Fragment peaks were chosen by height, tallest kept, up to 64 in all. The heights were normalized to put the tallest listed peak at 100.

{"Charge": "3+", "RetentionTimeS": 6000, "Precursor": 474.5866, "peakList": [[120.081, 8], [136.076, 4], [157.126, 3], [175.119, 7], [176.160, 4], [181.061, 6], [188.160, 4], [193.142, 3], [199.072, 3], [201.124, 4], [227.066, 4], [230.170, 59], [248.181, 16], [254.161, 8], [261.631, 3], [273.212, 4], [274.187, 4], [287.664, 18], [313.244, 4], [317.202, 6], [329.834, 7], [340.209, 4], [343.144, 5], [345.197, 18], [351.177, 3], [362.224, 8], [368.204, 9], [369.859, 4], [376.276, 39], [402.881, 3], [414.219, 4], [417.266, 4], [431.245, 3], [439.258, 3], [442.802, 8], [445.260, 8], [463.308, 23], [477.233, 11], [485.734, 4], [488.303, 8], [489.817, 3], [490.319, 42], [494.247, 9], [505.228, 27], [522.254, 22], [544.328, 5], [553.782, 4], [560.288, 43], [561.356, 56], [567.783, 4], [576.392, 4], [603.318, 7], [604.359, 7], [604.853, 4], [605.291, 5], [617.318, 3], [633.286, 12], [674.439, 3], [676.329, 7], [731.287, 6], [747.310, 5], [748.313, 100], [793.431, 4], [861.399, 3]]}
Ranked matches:
#1 (+229.16)-DC(+57.02)QDIANK(+229.16) (99%)
Modified residues: a TMT 6/10/11-plex tag on the N-terminus, carbamidomethylation on C2 and a TMT 6/10/11-plex tag on K8
Protein match: Fibrinogen gamma chain (FGG, P02679)
Residues: 178-185
Taxon: Homo sapiens
Order taken from the database: none
Labelled peaks: 748.31 -> b4 | 230.17 -> whole tag | 561.36 -> y3 | 490.32 -> y2 | 376.28 -> y1 | 505.23 -> b2 | 345.20 -> b1 | 633.29 -> b3 | 477.23 -> a2 | 731.29 -> b4-NH3 | 317.20 -> a1 | 605.29 -> a3 | 544.33 -> y3-NH3 | 861.40 -> b5 | 674.44 -> y4

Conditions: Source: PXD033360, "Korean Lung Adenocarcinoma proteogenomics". The analysed material came from Homo sapiens. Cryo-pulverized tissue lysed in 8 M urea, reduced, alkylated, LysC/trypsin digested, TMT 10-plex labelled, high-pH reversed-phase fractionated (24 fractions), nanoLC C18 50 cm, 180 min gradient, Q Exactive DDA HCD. Recorded for this sample: material: lung tissue; clinical group: never-smoker lung adenocarcinoma without EGFR or ALK alteration; extract: tryptic peptides, high-pH reversed-phase fraction, global proteome; fraction: 22. Protein digestion was performed with trypsin. Mass spectrometer Q Exactive, fragmentation HCD.